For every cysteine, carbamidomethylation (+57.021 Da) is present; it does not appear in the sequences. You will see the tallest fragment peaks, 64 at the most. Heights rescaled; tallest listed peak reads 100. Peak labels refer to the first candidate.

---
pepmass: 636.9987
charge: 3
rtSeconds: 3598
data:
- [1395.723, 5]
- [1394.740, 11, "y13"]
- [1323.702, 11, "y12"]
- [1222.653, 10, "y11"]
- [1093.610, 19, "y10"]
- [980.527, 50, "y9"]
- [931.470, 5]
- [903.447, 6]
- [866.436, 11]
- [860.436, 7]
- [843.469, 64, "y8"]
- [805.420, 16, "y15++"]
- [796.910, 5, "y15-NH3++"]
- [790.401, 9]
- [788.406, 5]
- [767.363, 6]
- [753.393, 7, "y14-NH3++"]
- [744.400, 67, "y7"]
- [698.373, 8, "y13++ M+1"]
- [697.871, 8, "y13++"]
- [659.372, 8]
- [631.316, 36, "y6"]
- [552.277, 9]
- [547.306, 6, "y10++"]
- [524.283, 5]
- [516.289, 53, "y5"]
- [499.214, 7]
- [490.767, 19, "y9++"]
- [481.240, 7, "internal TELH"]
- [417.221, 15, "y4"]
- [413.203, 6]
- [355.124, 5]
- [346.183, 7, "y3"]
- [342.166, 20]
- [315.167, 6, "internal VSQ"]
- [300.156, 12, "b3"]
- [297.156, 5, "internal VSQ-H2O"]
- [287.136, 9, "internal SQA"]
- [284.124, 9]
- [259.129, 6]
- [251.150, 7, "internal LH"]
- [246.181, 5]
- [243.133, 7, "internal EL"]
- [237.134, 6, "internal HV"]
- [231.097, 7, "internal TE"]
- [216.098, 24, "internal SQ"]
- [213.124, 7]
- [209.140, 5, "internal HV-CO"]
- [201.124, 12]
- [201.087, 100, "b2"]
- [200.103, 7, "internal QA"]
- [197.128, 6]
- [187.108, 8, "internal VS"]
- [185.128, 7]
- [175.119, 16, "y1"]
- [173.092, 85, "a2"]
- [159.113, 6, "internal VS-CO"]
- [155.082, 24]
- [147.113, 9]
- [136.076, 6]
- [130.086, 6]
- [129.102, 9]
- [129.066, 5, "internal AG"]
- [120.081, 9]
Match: AEVSQATELHVLDVAGNR 0.99
Elemental formula: C80H133N25O29 | Calculated mass: 1907.9701 Da | Precursor mass error: +2.2 ppm | Bonds covered: 14 of 17 | From protein: Leucine-rich repeat-containing protein 1 (LRRC1, Q9BTT6) | Residues: 352-369

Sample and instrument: Source organism: Homo sapiens. The sample: clinical group: histologically normal; time: fetal; material: placenta; extract: basic reversed-phase peptide fractionation; method: basic reversed-phase fractionation, LTQ Orbitrap Elite; fraction: 04. The data were collected using HCD fragmentation.